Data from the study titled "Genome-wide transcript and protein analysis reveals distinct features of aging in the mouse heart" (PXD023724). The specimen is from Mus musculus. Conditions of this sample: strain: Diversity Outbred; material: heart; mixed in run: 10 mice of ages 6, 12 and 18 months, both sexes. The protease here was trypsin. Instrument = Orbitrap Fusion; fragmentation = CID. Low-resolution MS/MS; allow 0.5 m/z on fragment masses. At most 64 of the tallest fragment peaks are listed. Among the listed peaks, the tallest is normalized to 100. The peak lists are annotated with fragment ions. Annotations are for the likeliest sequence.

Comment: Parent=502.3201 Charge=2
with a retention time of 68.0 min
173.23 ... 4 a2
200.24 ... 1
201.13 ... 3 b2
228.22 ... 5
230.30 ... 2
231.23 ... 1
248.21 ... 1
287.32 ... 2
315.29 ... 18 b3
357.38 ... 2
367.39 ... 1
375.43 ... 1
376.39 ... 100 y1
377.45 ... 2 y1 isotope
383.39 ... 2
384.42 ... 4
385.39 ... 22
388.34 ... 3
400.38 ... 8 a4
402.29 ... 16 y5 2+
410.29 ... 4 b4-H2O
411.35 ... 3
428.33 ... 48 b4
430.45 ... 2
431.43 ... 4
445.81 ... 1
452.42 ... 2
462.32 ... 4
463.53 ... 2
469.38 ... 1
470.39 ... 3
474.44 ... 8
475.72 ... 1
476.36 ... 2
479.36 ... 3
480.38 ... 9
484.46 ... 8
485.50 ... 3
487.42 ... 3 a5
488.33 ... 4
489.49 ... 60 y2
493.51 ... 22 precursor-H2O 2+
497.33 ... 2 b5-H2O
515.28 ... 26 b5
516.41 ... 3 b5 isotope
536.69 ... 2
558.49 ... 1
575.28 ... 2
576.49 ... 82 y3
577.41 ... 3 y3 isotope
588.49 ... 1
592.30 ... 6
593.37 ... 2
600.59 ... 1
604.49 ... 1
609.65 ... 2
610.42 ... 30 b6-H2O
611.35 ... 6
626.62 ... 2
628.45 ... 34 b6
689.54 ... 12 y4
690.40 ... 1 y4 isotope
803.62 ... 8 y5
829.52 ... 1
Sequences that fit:
#1 SLNLSLK[TMT6plex] (prob. 0.98)
Molecular formula: C42[13C]4H83N10[15N]O13 | Calculated mass: 1002.6276 Da | Mass error: -2.0 ppm | Backbone bonds with an ion: 5 of 6 | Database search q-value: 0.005